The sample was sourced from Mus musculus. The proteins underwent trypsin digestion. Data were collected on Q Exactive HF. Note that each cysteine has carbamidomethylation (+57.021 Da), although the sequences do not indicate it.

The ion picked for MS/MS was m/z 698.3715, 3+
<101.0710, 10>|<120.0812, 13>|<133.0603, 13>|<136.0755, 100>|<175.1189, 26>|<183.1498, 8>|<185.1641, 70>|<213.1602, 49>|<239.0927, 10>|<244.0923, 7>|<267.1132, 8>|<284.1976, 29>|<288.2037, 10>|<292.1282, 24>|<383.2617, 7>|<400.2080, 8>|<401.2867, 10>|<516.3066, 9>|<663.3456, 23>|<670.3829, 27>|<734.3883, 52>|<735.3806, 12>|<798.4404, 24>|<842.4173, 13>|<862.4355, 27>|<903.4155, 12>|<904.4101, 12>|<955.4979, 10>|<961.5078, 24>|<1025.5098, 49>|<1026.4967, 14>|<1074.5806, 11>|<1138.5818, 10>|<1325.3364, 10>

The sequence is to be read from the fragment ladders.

The precursor at m/z 698.3715, charge 3+, has a neutral mass of 2092.093 Da.

y series (read from the C-terminus; start 19.018, water plus a proton):
y1 175.1189: +156.1011 = R
y2 288.2037: +113.0848 = L/I
y3 401.2867: +113.0830 = L/I
y4 516.3066: +115.0199 = D
y5 663.3456: +147.0390 = M(+15.99)
y6 734.3883: +71.0427 = A
y7 862.4355: +128.0472 = Q
y8 1025.5098: +163.0743 = Y
y9 1138.5818: +113.0720 = L/I
From the last y ion to the intact peptide (MH+): 954.52 = an unread stretch

b series | from N-terminus | start H+ (1.007):
b2 213.1602: +212.1529 = maybe L/I + V; order not shown
b3 284.1976: +71.0374 = A
b4 383.2617: +99.0641 = V
b ion 842.4173: +459.1556 = an unread stretch
b ion 955.4979: +113.0806 = L/I

Together the steps give <212.1529>AV<459.1556>LLYQAM[Oxidation]DLLR, with each open stretch written as its mass. L stands for leucine or isoleucine, which have the same mass.

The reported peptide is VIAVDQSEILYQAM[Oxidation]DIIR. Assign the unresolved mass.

VI accounts for the 212.1529 gap (calc. 212.152).
DQSE accounts for the 459.1556 gap (calc. 459.160).
Whole peptide: calculated 2092.087 Da, measured 2092.093.

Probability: 99%
Fragment matches: 101.0710: Imm-Q; 136.0755: Imm-Y; 175.1189: y1; 185.1641: a2; 213.1602: b2; 244.0923: internal DQ; 284.1976: b3; 288.2037: y2; 292.1282: internal YQ; 383.2617: b4; 401.2867: y3; 516.3066: y4; 663.3456: y5; 670.3829: y6-CH4SO; 734.3883: y6; 798.4404: y7-CH4SO; 842.4173: b8; 862.4355: y7; 955.4979: b9; 961.5078: y8-CH4SO; 1025.5098: y8; 1138.5818: y9